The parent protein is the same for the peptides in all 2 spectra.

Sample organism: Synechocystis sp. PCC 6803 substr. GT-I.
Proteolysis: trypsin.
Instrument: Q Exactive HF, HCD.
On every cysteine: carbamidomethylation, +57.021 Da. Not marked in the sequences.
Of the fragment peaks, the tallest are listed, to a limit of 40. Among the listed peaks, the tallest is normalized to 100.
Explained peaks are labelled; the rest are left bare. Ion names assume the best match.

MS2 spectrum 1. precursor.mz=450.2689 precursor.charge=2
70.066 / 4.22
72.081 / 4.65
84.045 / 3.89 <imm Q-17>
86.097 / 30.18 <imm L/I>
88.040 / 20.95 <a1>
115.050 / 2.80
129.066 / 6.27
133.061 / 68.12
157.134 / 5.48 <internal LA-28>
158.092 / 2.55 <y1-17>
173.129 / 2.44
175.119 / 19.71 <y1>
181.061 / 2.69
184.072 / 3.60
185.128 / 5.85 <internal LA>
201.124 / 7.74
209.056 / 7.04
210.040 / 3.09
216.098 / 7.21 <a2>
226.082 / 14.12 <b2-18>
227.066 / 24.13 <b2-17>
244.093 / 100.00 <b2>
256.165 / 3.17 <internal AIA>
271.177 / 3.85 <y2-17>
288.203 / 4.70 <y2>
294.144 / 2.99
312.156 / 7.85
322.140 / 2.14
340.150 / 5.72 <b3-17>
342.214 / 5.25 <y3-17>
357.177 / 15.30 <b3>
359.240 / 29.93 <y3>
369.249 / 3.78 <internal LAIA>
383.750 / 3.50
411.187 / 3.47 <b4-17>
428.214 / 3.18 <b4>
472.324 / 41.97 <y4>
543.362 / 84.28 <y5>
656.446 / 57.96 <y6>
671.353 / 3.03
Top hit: DQLAIALR
P(correct): 99%

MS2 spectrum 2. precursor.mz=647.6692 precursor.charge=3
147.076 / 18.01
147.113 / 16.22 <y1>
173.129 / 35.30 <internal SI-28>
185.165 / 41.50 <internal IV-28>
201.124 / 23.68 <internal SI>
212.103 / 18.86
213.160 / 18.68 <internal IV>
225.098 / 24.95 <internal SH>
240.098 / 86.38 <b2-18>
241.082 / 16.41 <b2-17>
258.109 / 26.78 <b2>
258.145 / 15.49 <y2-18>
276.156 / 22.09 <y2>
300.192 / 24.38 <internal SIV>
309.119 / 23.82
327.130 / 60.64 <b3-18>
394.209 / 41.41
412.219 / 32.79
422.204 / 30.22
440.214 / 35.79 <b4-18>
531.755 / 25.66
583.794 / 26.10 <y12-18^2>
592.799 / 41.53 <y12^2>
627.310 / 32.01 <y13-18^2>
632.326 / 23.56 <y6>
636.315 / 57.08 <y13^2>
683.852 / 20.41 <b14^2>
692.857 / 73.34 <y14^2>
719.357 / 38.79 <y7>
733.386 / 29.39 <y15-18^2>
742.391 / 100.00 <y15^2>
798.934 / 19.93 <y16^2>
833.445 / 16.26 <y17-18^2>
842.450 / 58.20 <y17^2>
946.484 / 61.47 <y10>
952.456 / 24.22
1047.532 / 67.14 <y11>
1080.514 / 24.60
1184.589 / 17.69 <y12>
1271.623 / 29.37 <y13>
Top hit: EQSIVISHTGGLSGGEIEK
P(correct): 99%

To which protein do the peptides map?
Chaperone protein dnaK1 (dnaK1, Q55154).

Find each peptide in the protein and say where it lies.
EQSIVISHTGGLSGGEIEK (491-509), DQLAIALR (565-572).

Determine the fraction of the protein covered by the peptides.
A total of 27 of 692 residues (4%).